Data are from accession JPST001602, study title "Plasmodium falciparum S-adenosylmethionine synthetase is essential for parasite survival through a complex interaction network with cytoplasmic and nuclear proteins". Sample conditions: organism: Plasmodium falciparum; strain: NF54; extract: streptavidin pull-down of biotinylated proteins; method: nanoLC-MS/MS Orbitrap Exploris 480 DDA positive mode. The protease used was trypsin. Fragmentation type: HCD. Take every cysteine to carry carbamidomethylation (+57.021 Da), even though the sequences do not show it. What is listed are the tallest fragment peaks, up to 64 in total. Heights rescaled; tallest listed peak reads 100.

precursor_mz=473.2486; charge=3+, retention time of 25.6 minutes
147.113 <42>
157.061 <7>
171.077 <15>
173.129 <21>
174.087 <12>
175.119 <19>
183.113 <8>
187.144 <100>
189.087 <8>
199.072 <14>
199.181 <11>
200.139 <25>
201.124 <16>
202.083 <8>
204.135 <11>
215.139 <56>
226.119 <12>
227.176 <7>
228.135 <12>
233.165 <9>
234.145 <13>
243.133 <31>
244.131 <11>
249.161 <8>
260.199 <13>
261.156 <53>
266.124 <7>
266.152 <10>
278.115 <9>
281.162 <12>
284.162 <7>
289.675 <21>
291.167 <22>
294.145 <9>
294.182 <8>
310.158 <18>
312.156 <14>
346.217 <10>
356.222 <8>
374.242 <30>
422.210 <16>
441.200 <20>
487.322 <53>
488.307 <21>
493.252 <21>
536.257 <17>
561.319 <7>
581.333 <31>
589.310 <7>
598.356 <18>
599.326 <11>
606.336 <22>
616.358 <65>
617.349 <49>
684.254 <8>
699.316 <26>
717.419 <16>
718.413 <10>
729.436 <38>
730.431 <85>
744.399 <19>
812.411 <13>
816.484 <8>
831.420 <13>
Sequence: IGAHNLLYNMSGK - strong
Monoisotopic mass: 1416.7184 Da
Precursor error: +3.9 ppm
Share of listed intensity explained: 15%
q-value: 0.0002
Precursor neutral mass: 1416.724 Da
Residues the ladder does not order: I1-N5
Matched peaks: 147.113 -> y1; 204.135 -> y2; 291.167 -> y3; 422.210 -> y4; 493.252 -> b5; 536.257 -> y5; 589.310 -> b6-17; 606.336 -> b6; 699.316 -> y6; 812.411 -> y7